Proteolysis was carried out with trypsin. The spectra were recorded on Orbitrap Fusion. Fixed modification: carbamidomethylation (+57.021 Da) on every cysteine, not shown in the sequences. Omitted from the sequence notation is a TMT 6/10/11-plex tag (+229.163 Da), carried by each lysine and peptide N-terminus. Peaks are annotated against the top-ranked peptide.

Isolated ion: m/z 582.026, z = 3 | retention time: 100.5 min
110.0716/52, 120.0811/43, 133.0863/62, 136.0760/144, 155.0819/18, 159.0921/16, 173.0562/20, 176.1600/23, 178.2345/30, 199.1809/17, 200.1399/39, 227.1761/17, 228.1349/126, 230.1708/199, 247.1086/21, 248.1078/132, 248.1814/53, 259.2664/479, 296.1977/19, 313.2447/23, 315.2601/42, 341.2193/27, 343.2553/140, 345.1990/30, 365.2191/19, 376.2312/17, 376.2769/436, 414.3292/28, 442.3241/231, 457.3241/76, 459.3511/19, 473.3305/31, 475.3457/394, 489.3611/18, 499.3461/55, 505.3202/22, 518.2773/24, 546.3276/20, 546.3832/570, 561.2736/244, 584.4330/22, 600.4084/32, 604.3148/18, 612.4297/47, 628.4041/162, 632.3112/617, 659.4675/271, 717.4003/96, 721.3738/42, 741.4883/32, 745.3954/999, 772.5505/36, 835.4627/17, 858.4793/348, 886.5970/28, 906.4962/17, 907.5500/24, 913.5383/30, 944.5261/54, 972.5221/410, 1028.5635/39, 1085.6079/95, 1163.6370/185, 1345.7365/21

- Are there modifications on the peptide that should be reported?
  None.

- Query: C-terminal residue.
  K = lysine.

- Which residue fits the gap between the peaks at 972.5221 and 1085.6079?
  The residue matching the gap of 113.0858 is leucine or isoleucine (L/I), residue mass 113.0841.

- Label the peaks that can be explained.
  376.2769	y1 +K
475.3457	y2 +V
546.3832	y3 +A
659.4675	y4 +L
772.5505	y5 +L
886.5970	y6 +N
345.1990	b1 +D
561.2736	b3 +TD
632.3112	b4 +A
745.3954	b5 +I
858.4793	b6 +L
972.5221	b7 +N
1085.6079	b8 +L
604.3148	a4
717.4003	a5
944.5261	a7
199.1809	IL-CO internal
200.1399	LN-CO internal
227.1761	IL internal
228.1349	LN internal
341.2193	ILN internal
230.1708	whole tag

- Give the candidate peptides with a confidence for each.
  {"DTDAILNLLAVK": 0.99}

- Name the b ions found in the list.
  b1, b3, b4, b5, b6, b7 and b8.

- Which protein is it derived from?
  Uncharacterized protein YtbQ (ytbQ, P53560), residues 59 to 70.

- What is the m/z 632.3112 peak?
  The peak at m/z 632.3112 is assigned to b4, which represents the first 4 residues (DTDA), charge 1+.

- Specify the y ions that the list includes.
  y1, y2, y3, y4, y5 and y6.